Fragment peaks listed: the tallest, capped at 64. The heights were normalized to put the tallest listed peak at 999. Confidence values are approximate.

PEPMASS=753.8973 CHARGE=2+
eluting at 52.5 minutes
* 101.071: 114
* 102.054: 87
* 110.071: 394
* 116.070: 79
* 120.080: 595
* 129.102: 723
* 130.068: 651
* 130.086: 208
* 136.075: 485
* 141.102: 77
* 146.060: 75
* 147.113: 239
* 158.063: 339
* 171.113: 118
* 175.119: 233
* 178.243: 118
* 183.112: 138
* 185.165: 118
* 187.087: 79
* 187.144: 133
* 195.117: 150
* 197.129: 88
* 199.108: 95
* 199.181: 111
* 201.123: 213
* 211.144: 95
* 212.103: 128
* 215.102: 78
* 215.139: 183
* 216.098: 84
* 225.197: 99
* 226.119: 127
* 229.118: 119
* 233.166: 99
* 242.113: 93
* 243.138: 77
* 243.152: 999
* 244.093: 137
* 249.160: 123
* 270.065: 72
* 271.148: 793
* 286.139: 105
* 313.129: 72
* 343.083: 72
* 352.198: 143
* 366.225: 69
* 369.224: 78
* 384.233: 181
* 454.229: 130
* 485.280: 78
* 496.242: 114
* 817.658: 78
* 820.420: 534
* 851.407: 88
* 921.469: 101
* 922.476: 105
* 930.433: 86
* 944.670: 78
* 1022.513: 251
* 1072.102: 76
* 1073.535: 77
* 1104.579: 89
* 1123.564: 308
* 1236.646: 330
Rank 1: [Delta:H(2)C(2)]-MILTTTPNIEGYK
Conf.: high
Intensity explained: 61%; Backbone bonds with an ion: 8 of 12; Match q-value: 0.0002; Observed mass: 1505.780 Da; Order not shown by the fragments: P7-I9, E10-Y12
Fragment ions: 102.054 E immonium; 129.102 y1-H2O; 130.068 a1; 130.086 y1-NH3; 136.075 Y immonium; 147.113 y1; 158.063 b1; 171.113 internal TP-CO; 187.144 internal LT-CO; 197.129 internal LT-H2O; 199.108 internal TP; 212.103 internal PN; 215.139 internal LT; 243.152 a2; 271.148 b2; 366.225 b3-H2O; 384.233 b3; 454.229 internal PNIE; 485.280 b4; 496.242 y4; 820.420 y7; 921.469 y8; 922.476 y8 M+1; 1022.513 y9; 1123.564 y10; 1236.646 y11

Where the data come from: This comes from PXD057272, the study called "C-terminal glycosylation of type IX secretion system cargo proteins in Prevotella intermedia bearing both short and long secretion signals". Source organism: Prevotella intermedia ATCC 25611 = DSM 20706. The sample: strain: ATCC 25611; medium: brain-heart infusion and tryptic soy broth with hemin, vitamin K and cysteine; time: 24 h growth. Enzyme used for proteolysis: trypsin. The data come from Orbitrap Fusion Lumos.